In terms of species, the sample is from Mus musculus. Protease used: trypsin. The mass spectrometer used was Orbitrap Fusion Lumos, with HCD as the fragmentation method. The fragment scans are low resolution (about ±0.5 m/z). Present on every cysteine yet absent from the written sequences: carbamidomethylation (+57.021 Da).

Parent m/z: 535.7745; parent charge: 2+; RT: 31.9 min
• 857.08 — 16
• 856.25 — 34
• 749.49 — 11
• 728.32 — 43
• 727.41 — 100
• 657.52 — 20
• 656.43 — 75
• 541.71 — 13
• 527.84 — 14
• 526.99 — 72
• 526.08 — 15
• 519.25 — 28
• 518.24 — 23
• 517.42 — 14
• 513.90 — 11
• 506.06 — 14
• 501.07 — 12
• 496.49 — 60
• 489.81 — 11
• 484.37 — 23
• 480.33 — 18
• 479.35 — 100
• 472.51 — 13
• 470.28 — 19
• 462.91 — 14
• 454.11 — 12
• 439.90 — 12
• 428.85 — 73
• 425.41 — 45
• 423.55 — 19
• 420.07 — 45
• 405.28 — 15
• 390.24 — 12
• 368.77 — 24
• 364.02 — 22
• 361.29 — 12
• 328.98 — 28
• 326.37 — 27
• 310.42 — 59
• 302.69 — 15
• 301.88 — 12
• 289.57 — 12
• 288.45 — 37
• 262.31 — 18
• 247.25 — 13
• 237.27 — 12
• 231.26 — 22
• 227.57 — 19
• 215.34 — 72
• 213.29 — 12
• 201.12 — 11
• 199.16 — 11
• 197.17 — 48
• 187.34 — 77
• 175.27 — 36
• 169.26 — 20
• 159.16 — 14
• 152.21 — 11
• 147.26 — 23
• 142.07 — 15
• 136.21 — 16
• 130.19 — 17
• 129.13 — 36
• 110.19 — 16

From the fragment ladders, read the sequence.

The precursor m/z of 535.7745 at charge 2+ translates to a neutral mass of 1069.534 Da.

Reading the y ions from the C-terminus, with water plus a proton (19.018) as the start:
y1 175.27: +156.25 = R
y2 288.45: +113.18 = L/I
y3 425.41: +136.96 = H
y4 496.49: +71.08 = A
y5 656.43: +159.94 = C(+57.02)
y6 727.41: +70.98 = A
y7 856.25: +128.84 = E
Step from the last y ion to MH+: 214.29 = a gap that fits D + V, or L/I + T (order open)

Combined: {214.29}EACAHLR. These steps give only the mass of each gap. Leu and Ile weigh the same, so both are written L.

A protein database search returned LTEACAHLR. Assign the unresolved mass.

LT weighs 214.132, for the gap of 214.29.
The whole peptide comes to 1069.534 Da, against 1069.534 measured.

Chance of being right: 0.99
Labelled peaks:
y1: 175.27
y2: 288.45
y3: 425.41
y4: 496.49
y5: 656.43
y5(2+): 328.98
y6: 727.41
y7: 856.25
y7(2+): 428.85
y8(2+): 479.35
b2: 215.34
b2-H2O: 197.17
b3-H2O: 326.37
a2: 187.34
parent-H2O(2+): 526.99
H immonium: 110.19
y5 isotope: 657.52
y6 isotope: 728.32
y7 isotope: 857.08